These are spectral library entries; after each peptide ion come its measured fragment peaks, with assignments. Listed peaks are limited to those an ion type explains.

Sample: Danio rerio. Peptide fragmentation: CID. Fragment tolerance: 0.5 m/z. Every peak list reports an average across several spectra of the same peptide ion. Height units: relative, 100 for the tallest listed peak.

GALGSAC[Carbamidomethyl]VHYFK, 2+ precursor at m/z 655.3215
294.20 21 y2
386.00 11 b5
439.20 15 b6-H2O or y3-H2O
457.20 66 y3 or b6
506.20 27 y8^2
534.80 53 y9^2
582.20 35 b11^2 or y10-H2O^2
591.40 67 y10^2
594.40 53 y4
646.40 64 prec-H2O^2
693.20 17 y5
698.40 19 b8-H2O
835.40 21 b9-H2O
853.40 100 y6
1011.60 19 y8
1016.60 26 b10
1068.60 52 y9
1163.60 28 b11
ID confidence: near certain, 99%

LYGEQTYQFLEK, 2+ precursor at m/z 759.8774
249.20 35 a2
276.00 26 y2
389.40 23 y3
463.20 32 b4
536.40 67 y4
591.40 23 b5
647.40 25 y5-NH3
664.40 43 y5
674.40 32 b6-H2O
692.40 21 b6
703.40 29 y11^2
751.00 68 prec-H2O^2
827.60 81 y6
828.60 36 y6 iso1
837.40 33 b7-H2O
928.60 83 y7
929.60 39 y7 iso1
1056.60 40 y8
1225.60 24 b10-H2O or y10-NH3
1242.60 83 y10
1243.60 100 b10
1244.60 29 b10 iso1
1372.60 22 b11
ID confidence: near certain, 99%

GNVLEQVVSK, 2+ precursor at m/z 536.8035
172.00 21 b2
234.00 38 y2
271.20 25 b3
356.20 18 a4
384.20 27 b4
432.40 18 y4
508.20 51 y9^2
527.80 25 prec-H2O^2
560.40 40 y5
641.40 18 b6
689.40 100 y6
690.40 35 y6 iso1
723.40 19 b7-NH3
802.60 74 y7
803.60 34 y7 iso1
839.60 32 b8
926.60 29 b9
ID confidence: near certain, 99%

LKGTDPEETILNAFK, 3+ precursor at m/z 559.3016
435.80 10 b8^2
479.20 16 y4
480.20 6 y4 iso1
486.00 10 b9^2
515.20 8 b5
533.60 25 b10-H2O^2
542.60 62 b10^2
553.40 100 prec-H2O^3
581.60 8 y10^2
592.20 77 y5
593.20 25 y5 iso1
691.80 10 b13^2
705.20 11 y6
741.20 5 b7
765.20 9 b14^2
806.40 7 y7
870.40 5 b8
971.40 5 b9
ID confidence: near certain, 99%